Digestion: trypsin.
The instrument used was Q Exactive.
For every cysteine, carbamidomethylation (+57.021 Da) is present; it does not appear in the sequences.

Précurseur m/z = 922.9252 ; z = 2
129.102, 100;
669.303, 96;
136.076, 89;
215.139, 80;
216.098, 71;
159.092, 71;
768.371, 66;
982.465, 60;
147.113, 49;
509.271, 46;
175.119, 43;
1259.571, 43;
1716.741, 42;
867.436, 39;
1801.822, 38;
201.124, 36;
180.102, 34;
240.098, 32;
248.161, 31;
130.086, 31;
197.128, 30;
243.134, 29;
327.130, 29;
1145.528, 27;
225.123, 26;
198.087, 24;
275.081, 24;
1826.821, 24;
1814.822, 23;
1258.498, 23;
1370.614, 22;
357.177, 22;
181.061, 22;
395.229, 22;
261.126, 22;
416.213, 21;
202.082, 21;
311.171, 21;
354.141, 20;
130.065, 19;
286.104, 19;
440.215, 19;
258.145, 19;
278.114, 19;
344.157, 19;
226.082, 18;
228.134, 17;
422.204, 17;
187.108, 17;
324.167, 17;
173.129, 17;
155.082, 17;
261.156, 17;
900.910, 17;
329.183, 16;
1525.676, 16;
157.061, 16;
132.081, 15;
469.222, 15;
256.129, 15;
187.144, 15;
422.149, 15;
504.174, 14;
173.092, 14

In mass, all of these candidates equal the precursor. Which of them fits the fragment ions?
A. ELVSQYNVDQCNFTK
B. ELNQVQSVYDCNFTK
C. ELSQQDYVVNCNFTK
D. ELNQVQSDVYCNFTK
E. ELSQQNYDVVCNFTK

Candidate E. Matched b and y ions: 6 for A, 7 for B, 7 for C, 7 for D and 11 for E.

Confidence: confident, 99%
Assignments: 129.102 -> y1-H2O | 130.086 -> y1-NH3 | 136.076 -> Y immonium | 147.113 -> y1 | 215.139 -> a2 | 225.123 -> b2-H2O | 243.134 -> b2 | 248.161 -> y2 | 311.171 -> int(LSQ-H2O) | 329.183 -> int(LSQ) | 344.157 -> int(SQQ) | 395.229 -> y3 | 422.149 -> int(CNF) | 440.215 -> b4-H2O | 509.271 -> y4 | 669.303 -> y5 | 768.371 -> y6 | 867.436 -> y7 | 982.465 -> y8 | 1145.528 -> y9 | 1259.571 -> y10 | 1370.614 -> y11-NH3